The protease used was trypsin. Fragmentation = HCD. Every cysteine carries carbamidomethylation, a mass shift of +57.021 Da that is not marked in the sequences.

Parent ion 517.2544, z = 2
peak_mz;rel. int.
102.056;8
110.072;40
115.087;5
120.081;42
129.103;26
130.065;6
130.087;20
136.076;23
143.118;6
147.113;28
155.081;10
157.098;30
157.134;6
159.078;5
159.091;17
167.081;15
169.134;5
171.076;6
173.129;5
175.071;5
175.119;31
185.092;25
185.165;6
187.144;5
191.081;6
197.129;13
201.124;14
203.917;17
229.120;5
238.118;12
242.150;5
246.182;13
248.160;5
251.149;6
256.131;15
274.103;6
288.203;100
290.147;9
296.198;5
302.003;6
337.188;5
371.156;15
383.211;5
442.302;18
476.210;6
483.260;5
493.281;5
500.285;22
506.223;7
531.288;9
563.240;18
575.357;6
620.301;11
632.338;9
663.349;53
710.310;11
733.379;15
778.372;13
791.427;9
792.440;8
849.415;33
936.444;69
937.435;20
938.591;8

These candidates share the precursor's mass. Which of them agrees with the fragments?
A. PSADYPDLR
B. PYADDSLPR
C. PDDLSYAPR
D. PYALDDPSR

Candidate A: PSADYPDLR.

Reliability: 99%
Marked peaks: 175.119 (y1) | 288.203 (y2) | 500.285 (y4) | 663.349 (y5) | 778.372 (y6) | 849.415 (y7) | 936.444 (y8) | 185.092 (b2) | 256.131 (b3) | 371.156 (b4) | 483.260 (y4-NH3) | 167.081 (b2-H2O) | 238.118 (b3-H2O) | 157.098 (a2) | 159.078 (int SA) | 201.124 (int DL-CO) | 229.120 (int DL) | 274.103 (int SAD) | 136.076 (immonium Y)